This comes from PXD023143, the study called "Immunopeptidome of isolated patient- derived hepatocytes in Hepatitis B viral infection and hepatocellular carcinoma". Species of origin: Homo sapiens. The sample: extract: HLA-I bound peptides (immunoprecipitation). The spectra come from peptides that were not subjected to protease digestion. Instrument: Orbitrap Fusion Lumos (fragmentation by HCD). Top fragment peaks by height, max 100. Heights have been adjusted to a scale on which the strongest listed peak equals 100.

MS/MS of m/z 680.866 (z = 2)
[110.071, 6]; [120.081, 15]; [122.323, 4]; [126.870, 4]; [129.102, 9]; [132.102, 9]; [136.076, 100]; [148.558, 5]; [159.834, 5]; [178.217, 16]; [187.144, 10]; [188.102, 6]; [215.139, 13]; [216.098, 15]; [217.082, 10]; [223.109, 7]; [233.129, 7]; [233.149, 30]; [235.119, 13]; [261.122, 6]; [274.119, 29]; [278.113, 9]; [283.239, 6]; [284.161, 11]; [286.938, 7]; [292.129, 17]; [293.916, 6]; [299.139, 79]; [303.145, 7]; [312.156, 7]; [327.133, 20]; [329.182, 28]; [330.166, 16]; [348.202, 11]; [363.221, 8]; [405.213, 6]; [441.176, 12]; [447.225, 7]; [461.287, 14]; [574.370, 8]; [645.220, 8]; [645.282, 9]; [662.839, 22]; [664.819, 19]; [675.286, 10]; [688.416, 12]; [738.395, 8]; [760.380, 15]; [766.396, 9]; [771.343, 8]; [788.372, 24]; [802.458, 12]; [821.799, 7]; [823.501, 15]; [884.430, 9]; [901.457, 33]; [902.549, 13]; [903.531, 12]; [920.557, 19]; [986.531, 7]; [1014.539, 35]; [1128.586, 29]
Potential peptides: {"YYNPHLLLNTL": "almost certain, 99%"}
Calculated monoisotopic mass: 1359.7187 Da
Matched intensity: 67%
Backbone bonds with an ion: 9 of 10
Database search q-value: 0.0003
Protein match: Importin-7 (IPO7, O95373)
Position in protein: 791-801
Species: Homo sapiens
Matched peaks: Imm-H = 110.07; y1+ = 132.10; Imm-Y = 136.08; NT-CO internal = 188.10; y2-H2O+ = 215.14; NT internal = 216.10; y2+ = 233.15; PH internal = 235.12; YN internal = 278.11; a2+ = 299.14; b2+ = 327.13; y3-H2O+ = 329.18; y3-NH3+ = 330.17; PHL internal = 348.20; b3+ = 441.18; PHLL internal = 461.29; PHLLL internal = 574.37; b5+ = 675.29; PHLLLN internal = 688.42; a6+ = 760.38; b6-NH3+ = 771.34; b6+ = 788.37; y7+ = 823.50; b7-NH3+ = 884.43; b7+ = 901.46; y8-H2O+ = 902.55; y8-NH3+ = 903.53; y8+ = 920.56; b8+ = 1014.54; b9+ = 1128.59